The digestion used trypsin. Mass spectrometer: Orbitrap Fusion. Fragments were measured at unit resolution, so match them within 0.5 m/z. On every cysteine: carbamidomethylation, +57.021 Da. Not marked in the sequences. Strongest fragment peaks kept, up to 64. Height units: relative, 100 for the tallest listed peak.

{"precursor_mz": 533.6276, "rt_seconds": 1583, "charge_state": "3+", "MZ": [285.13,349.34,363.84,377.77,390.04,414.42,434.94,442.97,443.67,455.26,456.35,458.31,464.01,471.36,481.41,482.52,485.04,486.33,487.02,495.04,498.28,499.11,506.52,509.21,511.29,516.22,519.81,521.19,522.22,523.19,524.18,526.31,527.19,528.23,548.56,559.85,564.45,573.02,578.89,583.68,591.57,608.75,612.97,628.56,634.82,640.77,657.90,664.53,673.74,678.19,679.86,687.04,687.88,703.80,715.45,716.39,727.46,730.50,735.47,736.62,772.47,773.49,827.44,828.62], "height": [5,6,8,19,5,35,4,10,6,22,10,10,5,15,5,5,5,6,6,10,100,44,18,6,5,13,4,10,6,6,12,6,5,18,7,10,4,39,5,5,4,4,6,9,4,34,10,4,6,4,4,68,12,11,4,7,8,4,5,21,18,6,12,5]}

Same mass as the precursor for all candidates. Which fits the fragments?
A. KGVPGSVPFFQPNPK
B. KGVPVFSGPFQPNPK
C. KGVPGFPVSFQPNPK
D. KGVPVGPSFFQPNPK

Best fit: B
Looking at matched b and y ions, we get 11 for A, 19 for B, 11 for C and 13 for D.

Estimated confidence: confident
Explained peaks: 455.26 [y4]; 730.50 [y6 +FQ]; 827.44 [y7 +P]; 414.42 [y7(2+)]; 442.97 [y8(2+) +G]; 486.33 [y9(2+) +S]; 559.85 [y10(2+) +F]; 657.90 [y12(2+) +PV]; 285.13 [b3 +KGV]; 481.41 [b5 +PV]; 628.56 [b6 +F]; 715.45 [b7 +S]; 772.47 [b8 +G]; 573.02 [b11(2+) +PFQ]; 377.77 [b8-H2O(2+)]; 773.49 [b8 iso1]; 828.62 [y7 iso1]